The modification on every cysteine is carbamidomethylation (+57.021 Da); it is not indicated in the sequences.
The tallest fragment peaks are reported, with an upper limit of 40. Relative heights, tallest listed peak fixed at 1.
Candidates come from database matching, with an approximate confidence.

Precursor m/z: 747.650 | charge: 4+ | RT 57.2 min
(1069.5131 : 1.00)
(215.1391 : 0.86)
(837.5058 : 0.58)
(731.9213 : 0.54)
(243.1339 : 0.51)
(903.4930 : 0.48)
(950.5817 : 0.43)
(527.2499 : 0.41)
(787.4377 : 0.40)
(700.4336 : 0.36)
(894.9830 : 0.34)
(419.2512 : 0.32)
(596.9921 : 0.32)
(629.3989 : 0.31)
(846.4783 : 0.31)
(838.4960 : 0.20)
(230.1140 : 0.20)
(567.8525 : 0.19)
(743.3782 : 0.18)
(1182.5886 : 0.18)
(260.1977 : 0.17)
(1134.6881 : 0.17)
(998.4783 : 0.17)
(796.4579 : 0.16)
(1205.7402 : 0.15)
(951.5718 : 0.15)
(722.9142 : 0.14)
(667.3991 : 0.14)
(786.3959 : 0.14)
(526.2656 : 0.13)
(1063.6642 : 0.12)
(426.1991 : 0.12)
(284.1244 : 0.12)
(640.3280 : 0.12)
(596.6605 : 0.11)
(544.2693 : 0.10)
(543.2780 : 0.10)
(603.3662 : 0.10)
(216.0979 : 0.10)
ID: LENSVKDPDALNTQEQAALLHAANALIK [0.99]
Mods: none
Formula: C129H215N37O44
Calculated mass: 2986.5724 Da
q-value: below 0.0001
Source protein: Alpha2 macroglobulin domain-containing extracellular protein (CCNA_03686, A0A0H3CDR9)
Precursor neutral mass: 2986.571 Da
Stretches of unproven order: L1-E2, N3-V5, K6-D7, P8-D9, T13-Q14, A23-L26, I27-K28
Fragment matches: a2 (215.14); int(NT) (216.10); int(TQ) (230.11); b2 (243.13); y2 (260.20); int(PDA) (284.12); y8^2 (419.25); b4-H2O (426.20); b5 (543.28); y11^2 (567.85); y12^2 (603.37); y6 (629.40); y13^2 (667.40); y7 (700.43); y14-H2O^2 (722.91); y14^2 (731.92); b7 (786.40); y15-NH3^2 (787.44); y8 (837.51); y16^2 (846.48); y17-NH3^2 (894.98); y17^2 (903.49); y9 (950.58); b9 (998.48); y10 (1063.66); b10 (1069.51); y11 (1134.69); b11 (1182.59); y12 (1205.74)

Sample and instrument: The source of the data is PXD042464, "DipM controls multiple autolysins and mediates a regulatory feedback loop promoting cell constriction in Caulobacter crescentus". This one is from Caulobacter vibrioides. Sample conditions: strain: NA1000 derivative; material: cells; extract: anti-FLAG co-immunoprecipitation after formaldehyde crosslinking. Proteins were proteolysed with trypsin. Peptides were fragmented with HCD and the spectra were recorded on Q Exactive Plus.